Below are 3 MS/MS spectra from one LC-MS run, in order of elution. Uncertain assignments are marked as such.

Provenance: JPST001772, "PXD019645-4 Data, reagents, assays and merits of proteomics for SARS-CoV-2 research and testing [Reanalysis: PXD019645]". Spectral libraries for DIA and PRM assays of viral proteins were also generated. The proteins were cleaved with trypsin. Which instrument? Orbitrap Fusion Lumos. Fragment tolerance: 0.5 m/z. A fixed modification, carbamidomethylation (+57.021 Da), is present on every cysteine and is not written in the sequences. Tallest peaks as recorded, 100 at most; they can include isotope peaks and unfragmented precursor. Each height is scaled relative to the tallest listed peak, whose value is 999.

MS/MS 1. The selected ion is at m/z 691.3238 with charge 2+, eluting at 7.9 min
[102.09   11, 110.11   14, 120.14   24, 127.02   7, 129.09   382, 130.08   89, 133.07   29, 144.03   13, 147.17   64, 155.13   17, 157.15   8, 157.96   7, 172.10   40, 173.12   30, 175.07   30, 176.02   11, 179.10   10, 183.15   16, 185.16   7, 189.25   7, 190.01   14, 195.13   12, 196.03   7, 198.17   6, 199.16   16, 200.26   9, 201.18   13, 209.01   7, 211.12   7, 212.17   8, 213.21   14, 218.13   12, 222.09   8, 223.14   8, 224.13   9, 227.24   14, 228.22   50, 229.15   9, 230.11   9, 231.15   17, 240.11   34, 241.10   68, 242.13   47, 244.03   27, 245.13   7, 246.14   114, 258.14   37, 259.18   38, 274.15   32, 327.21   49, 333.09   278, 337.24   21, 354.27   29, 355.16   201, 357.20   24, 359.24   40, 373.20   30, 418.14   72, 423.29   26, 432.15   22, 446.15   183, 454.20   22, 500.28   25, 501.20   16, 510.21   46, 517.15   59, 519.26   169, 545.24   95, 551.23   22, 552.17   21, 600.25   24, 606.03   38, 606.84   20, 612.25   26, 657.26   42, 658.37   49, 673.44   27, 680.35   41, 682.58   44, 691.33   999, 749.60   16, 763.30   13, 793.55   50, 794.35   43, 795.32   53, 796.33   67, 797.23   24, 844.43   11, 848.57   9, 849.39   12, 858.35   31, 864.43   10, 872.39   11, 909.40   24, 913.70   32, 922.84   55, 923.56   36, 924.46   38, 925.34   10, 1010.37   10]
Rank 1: not identified

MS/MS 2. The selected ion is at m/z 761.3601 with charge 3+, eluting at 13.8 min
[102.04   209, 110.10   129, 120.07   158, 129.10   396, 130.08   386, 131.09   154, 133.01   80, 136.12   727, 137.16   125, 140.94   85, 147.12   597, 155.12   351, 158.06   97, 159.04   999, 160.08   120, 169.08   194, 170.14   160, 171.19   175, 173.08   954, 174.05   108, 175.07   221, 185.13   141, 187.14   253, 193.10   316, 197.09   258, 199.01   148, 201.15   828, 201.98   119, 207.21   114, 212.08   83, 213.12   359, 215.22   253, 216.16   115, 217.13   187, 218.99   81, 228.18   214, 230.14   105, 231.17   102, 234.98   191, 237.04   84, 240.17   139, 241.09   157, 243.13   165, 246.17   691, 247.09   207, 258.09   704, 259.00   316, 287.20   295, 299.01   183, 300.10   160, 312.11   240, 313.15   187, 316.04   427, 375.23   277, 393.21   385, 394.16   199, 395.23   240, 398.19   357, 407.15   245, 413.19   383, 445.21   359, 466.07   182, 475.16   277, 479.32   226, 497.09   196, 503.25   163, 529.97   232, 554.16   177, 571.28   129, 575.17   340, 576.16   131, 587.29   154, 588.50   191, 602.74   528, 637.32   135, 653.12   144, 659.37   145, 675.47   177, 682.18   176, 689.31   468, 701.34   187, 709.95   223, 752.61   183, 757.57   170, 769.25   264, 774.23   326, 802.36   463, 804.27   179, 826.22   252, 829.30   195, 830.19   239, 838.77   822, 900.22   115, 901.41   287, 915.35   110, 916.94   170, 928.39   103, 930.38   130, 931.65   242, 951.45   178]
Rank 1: AEGYWEELMDTTRPDIEVK
Confidence in the match: 98%
Explained intensity: 32%
Matched peaks: 147.12 (y1); 246.17 (y2); 375.23 (y3); 529.97 (y9++); 587.29 (y10++); 653.12 (y11++); 774.23 (y13++); 838.77 (y14++); 931.65 (y15++); 201.15 (b2); 258.09 (b3); 129.10 (y1-H2O); 173.08 (a2); 230.14 (a3); 136.12 (Y immonium); 159.04 (W immonium)

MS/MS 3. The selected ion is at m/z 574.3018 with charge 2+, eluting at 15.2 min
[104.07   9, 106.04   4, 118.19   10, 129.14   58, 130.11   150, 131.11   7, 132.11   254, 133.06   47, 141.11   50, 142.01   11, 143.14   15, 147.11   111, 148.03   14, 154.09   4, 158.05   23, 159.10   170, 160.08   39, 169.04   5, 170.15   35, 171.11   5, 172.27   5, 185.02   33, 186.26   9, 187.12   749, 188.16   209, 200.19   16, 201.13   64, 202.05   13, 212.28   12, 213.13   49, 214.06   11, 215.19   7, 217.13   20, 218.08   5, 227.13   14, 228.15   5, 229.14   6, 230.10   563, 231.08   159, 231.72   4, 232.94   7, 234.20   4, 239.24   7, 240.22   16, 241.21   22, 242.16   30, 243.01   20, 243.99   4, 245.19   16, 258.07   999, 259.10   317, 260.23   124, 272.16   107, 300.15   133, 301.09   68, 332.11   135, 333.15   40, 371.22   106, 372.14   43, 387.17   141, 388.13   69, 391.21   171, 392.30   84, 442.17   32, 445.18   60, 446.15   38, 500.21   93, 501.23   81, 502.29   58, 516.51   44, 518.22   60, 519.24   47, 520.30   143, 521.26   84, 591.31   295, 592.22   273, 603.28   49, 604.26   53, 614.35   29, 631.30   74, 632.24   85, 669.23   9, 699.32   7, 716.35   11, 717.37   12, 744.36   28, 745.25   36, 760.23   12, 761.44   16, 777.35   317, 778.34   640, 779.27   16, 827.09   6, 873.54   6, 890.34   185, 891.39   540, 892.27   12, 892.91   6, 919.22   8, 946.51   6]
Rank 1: AWLWAEMLK
Confidence in the match: 98%
Explained intensity: 38%
Matched peaks: 147.11 (y1); 260.23 (y2); 391.21 (y3); 520.30 (y4); 591.31 (y5); 777.35 (y6); 890.34 (y7); 258.07 (b2); 371.22 (b3); 129.14 (y1-H2O); 130.11 (y1-NH3); 242.16 (y2-H2O); 230.10 (a2); 159.10 (W immonium)